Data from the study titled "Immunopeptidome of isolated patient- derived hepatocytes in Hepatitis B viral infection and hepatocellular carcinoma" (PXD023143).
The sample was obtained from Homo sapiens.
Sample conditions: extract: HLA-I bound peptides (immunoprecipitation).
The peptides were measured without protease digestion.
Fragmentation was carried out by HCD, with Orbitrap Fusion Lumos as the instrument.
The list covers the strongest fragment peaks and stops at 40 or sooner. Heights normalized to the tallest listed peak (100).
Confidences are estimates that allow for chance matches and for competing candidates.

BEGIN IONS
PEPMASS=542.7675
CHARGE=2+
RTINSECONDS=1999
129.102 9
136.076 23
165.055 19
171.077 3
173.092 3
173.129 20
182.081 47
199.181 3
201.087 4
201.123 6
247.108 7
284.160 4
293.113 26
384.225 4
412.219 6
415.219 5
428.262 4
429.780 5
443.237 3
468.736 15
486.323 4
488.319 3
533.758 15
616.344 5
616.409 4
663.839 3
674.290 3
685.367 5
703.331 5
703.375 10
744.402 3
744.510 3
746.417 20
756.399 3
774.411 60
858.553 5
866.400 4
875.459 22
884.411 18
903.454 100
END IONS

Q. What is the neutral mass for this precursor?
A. 1083.520 Da = 2 × (m/z − 1.00728).

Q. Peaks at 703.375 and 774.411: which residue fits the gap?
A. The gap equals 71.036 and corresponds to alanine (A), which has a residue mass of 71.037.

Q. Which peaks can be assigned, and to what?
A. 182.081 = y_1, 884.411 = y_8, 201.123 = b_2, 428.262 = b_4, 616.344 = b_6, 703.375 = b_7, 774.411 = b_8, 903.454 = b_9, 293.113 = y_2-18, 866.400 = y_8-18, 685.367 = b_7-18, 756.399 = b_8-18, 173.129 = a_2, 746.417 = a_8, 875.459 = a_9, 533.758 = precursor-18^2, 173.092 = int(AE-28), 201.087 = int(AE), 136.076 = imm(Y)

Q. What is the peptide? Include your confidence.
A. SLARTSSAEY (firm)

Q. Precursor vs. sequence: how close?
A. The expected m/z is 542.7671, making the error +0.7 ppm.

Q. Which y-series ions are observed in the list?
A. y1 and y8.

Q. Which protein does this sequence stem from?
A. Fatty acid synthase (FASN, P49327), residues 725 to 734.